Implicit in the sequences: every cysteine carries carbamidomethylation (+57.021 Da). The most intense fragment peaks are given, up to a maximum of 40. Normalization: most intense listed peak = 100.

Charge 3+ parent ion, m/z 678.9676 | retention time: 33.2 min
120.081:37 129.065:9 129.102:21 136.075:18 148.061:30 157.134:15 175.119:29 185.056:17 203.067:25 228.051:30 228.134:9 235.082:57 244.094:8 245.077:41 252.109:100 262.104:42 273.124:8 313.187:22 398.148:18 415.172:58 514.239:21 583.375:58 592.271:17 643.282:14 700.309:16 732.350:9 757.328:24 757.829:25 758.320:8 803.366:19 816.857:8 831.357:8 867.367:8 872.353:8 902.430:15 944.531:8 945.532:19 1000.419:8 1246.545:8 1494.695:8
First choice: NHYVEGGDAGNRENFINE
Match probability: 99%
Precursor mass error: -0.9 ppm
Intensity explained: 58%
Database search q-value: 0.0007
Order not shown by the fragments: N1-H2, A9-G10, N11-I16
Fragment assignments:
F immonium	120.081
int. AG	129.065
Y immonium	136.075
y1	148.061
int. IN	228.134
b2-NH3	235.082
y2-H2O	244.094
y2-NH3	245.077
b2	252.109
y2	262.104
b3-NH3	398.148
b3	415.172
b4	514.239
b5	643.282
b6	700.309
b7	757.328
b8	872.353
b10	1000.419

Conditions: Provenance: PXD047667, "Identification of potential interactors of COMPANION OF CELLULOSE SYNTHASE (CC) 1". Organism(s): Arabidopsis thaliana. Conditions of this sample: material: seedlings; time: 10 days growth; medium: liquid half-strength Murashige and Skoog with 1% sucrose; extract: microsomal fraction, anti-GFP immunoprecipitation. The protease here was trypsin. Fragment spectra were generated by HCD and measured on Q Exactive HF.